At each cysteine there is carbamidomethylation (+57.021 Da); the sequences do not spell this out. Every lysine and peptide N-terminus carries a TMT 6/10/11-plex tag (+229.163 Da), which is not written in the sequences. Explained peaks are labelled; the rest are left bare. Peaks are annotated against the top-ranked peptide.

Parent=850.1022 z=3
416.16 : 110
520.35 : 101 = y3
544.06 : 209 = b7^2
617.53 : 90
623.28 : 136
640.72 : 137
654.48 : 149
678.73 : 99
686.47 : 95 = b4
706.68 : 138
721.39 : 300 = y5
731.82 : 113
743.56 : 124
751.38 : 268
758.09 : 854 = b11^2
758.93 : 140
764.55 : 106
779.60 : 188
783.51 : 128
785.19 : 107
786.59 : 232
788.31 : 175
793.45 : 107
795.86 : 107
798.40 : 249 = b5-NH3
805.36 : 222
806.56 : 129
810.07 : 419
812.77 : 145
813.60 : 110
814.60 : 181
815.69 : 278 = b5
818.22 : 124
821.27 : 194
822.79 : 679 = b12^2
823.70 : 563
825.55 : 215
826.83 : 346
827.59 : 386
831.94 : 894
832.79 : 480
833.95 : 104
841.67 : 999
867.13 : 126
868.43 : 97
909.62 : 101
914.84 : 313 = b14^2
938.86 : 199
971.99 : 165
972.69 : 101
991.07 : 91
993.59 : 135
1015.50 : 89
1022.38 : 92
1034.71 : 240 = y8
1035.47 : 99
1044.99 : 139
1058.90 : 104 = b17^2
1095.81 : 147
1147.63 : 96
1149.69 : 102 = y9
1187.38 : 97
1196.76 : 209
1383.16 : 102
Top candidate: QAQQ(+0.98)ERDELADEIANSSGK
Posterior probability: 45%
Not ruled out: QAQ(+0.98)QERDELADEIANSSGK 35%; Q(+0.98)AQQERDELADEIANSSGK 15%
Localization is not certain.
Protein match: Myosin-9 (MYH9, P35579) | Residues: 1698-1716 | Protein's organism: Homo sapiens

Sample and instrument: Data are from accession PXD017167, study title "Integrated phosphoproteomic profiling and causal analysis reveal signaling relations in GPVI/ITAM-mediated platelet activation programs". Species: Homo sapiens. The sample: material: washed platelets; clinical group: healthy; extract: phosphotyrosine immunoaffinity enriched peptides. Proteins were digested with trypsin. Fragment spectra were generated by CID and measured on Orbitrap Fusion ETD. Expect fragment mass errors of up to 0.5 m/z.